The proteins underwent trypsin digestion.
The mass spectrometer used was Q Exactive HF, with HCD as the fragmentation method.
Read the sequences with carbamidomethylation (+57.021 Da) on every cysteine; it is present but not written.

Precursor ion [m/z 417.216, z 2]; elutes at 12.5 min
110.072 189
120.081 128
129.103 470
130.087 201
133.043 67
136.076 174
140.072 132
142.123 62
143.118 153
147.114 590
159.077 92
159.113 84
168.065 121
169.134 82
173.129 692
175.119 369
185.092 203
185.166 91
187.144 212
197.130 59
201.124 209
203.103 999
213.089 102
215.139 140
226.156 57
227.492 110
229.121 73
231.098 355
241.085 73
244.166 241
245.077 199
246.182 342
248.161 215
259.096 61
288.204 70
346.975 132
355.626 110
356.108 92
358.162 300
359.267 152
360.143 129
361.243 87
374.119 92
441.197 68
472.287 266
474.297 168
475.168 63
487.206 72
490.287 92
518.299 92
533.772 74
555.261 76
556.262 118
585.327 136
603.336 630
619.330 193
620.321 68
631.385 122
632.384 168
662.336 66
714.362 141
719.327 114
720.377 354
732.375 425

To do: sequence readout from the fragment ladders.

The neutral mass is 832.417 Da for the 2+ precursor at m/z 417.216.

y series, reading in from the C-terminus, initial value water plus a proton (19.018):
y1 147.114: +128.096 = K
y2 246.182: +99.068 = V
y3 359.267: +113.085 = L/I
y4 474.297: +115.030 = D
y5 603.336: +129.039 = E
y6 732.375: +129.039 = E
What remains between the final y ion and the whole peptide (MH+)? 101.05 = T

Reading the b ions from the N-terminus, with a proton (1.007) as the start:
b2 231.098: +230.091 = a gap (could be E + T, or M + V, in either order)
b3 360.143: +129.045 = E
b4 475.168: +115.025 = D
Remainder from the last b ion to MH+ minus water: 340.25 = a gap of unknown composition

TEEDLVK, calculated mass 832.418 Da, is the peptide that was matched. The masses do not tell L from I, so that choice is not read from the ladders.

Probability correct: 98%
Assigned peaks: 129.10 y1-H2O, 130.09 y1-NH3, 147.11 y1, 203.10 a2, 213.09 b2-H2O, 231.10 b2, 246.18 y2, 356.11 internal-EED-H2O, 358.16 internal-EDL, 359.27 y3, 360.14 b3, 374.12 internal-EED, 474.30 y4, 475.17 b4, 487.21 internal-EEDL, 585.33 y5-H2O, 603.34 y5, 714.36 y6-H2O, 732.38 y6